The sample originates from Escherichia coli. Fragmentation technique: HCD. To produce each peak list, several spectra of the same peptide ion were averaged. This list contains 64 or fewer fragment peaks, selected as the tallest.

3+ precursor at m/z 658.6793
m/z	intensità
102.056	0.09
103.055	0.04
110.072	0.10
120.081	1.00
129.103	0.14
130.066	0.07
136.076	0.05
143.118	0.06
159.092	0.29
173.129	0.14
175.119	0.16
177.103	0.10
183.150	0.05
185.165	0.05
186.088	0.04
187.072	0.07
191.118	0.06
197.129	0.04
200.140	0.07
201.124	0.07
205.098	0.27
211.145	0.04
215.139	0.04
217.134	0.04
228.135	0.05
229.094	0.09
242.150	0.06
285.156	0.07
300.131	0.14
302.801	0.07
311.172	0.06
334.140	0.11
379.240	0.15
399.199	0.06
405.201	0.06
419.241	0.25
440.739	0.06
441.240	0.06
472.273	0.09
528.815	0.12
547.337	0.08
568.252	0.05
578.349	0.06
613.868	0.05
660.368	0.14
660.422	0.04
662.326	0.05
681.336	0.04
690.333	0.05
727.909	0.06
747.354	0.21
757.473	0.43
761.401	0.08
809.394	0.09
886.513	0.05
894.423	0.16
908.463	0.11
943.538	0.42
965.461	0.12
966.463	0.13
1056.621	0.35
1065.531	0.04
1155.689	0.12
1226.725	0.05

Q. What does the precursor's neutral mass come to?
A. The neutral mass is 1973.016 Da, from (m/z − 1.00728) × 3.

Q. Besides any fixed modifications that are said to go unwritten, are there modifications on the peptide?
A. No reportable modification.

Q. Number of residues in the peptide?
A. It contains 17 residues.

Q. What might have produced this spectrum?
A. FGEWNNAVIGEPLKPFR (prob. 0.99)

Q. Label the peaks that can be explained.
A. 102.056 [immonium E]; 120.081 [immonium F]; 159.092 [immonium W]; 175.119 [y1]; 177.103 [a2]; 183.150 [int(PL-CO)]; 186.088 [int(NA)]; 187.072 [int(GE)]; 205.098 [b2]; 211.145 [int(PL)]; 229.094 [int(NN)]; 285.156 [int(NAV)]; 300.131 [int(NNA)]; 334.140 [b3]; 379.240 [y6^2]; 399.199 [int(NNAV)]; 419.241 [y3]; 472.273 [y8^2]; 528.815 [y9^2]; 547.337 [y4]; 578.349 [y10^2]; 613.868 [y11^2]; 660.422 [y5]; 727.909 [y13^2]; 757.473 [y6]; 886.513 [y7]; 943.538 [y8]; 1056.621 [y9]; 1155.689 [y10]; 1226.725 [y11]

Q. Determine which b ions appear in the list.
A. b2 and b3.

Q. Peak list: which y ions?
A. y1, y3, y4, y5, y6, y7, y8, y9, y10, y11 and y13.